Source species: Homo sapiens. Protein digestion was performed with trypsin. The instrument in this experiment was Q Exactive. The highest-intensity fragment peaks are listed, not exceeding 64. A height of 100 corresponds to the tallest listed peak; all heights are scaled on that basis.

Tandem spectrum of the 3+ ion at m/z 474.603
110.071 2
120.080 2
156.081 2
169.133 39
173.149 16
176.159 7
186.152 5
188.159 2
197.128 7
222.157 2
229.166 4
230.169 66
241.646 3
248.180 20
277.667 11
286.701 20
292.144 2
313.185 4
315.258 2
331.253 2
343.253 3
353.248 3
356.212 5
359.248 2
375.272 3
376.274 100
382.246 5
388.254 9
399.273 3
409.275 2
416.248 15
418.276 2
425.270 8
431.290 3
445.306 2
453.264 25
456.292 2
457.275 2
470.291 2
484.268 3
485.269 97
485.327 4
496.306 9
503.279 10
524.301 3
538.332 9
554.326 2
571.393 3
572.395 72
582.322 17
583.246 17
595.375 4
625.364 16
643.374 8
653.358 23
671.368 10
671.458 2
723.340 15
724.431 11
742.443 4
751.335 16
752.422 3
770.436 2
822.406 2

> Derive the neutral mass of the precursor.
It is 1420.787 Da, since (m/z − 1.00728) × 3 gives that value.

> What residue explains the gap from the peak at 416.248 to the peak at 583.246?
The match is serine (S) with phosphorylation: gap 166.998, residue mass 166.998.

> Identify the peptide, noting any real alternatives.
[TMT6plex]-WS[Phospho]PAVPVK[TMT6plex] - near certain, 99%

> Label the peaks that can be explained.
169.133 is VP-CO internal, 197.128 is VP internal, 230.169 is cleaved tag, 286.701 is y3++, 359.248 is y1-NH3+, 376.274 is y1+, 388.254 is a1+, 416.248 is b1+, 485.269 is b2-H3PO4+, 572.395 is y3+, 582.322 is b3-H3PO4+, 583.246 is b2+, 653.358 is b4-H3PO4+, 671.458 is y4+, 723.340 is a4+, 751.335 is b4+, 752.422 is b5-H3PO4+